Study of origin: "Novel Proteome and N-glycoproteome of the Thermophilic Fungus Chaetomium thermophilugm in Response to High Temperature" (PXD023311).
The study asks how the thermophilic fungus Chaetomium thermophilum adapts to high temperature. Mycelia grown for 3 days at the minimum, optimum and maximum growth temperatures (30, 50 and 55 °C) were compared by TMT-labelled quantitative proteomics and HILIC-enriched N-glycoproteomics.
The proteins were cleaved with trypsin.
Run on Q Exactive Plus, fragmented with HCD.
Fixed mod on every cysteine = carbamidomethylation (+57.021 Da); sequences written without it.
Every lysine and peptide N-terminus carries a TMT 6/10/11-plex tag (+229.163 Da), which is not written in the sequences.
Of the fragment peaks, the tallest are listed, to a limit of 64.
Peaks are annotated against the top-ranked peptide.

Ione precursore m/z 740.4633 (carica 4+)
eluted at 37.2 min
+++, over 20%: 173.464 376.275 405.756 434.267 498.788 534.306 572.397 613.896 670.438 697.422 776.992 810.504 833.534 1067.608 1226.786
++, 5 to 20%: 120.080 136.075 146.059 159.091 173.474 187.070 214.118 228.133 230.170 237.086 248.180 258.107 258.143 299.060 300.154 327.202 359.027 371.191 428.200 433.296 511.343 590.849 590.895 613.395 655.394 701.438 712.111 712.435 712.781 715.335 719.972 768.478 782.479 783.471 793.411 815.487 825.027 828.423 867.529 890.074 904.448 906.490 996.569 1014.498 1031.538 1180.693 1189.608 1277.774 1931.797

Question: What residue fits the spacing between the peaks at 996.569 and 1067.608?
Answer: That is a gap of 71.039, so it matches alanine (A) (residue mass 71.037).

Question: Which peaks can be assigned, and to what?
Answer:
y1: 376.28
y3: 572.40
y4: 701.44
y7: 1226.79
y7++: 613.90
y8++: 670.44
y9++: 719.97
y10++: 776.99
y11++: 833.53
y12++: 890.07
b3: 511.34
b4: 697.42
b5: 810.50
b6: 867.53
b7: 996.57
b8: 1067.61
b9: 1180.69
y10-NH3++: 768.48
y11-NH3++: 825.03
int. GE: 187.07
int. NV: 214.12
int. LN: 228.13
int. GEA: 258.11
int. LGE: 300.15
int. LNV: 327.20
int. LGEA: 371.19
int. PAKE: 655.39
Imm-W: 159.09
intact tag: 230.17

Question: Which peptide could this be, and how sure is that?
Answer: APLWLGEALLLNVLPAKEPVK - almost certain, 99%

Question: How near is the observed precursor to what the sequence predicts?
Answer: -1.7 ppm, based on a calculated m/z of 740.4645.

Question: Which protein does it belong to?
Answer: WD40 repeat-containing protein (CTHT_0004660, G0RXX8, Chaetomium thermophilum), residues 851 to 871.